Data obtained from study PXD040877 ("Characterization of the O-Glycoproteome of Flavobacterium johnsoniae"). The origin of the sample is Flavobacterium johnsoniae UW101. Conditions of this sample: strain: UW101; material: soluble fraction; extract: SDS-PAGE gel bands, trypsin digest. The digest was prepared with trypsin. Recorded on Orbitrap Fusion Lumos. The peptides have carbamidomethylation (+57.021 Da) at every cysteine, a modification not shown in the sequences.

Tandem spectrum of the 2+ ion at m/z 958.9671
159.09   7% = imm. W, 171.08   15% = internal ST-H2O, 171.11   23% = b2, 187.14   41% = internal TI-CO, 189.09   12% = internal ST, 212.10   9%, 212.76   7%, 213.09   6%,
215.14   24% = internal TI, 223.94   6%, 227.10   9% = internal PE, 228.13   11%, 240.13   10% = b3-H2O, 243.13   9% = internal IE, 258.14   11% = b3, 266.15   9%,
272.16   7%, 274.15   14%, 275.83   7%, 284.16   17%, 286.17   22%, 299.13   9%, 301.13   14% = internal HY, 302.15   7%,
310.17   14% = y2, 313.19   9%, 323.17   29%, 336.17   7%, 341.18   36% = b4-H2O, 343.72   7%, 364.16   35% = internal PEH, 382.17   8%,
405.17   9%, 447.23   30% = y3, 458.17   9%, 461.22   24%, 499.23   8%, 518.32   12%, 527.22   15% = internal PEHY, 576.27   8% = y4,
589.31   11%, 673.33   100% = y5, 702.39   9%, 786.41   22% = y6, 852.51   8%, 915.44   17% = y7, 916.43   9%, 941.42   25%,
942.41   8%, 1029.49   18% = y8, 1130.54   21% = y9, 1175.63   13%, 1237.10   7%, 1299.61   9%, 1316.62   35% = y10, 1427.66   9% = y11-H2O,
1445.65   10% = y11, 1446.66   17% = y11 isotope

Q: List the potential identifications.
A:
- GISTIEWTNELPEHYK [high]

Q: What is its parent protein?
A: GCN5-related N-acetyltransferase (Fjoh_1285, A5FKF7), residues 142 to 157.

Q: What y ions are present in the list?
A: y2, y3, y4, y5, y6, y7, y8, y9, y10 and y11.

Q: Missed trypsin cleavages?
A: Zero missed sites.

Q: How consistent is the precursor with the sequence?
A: Theory gives m/z 958.9731; the error is then -6.2 ppm.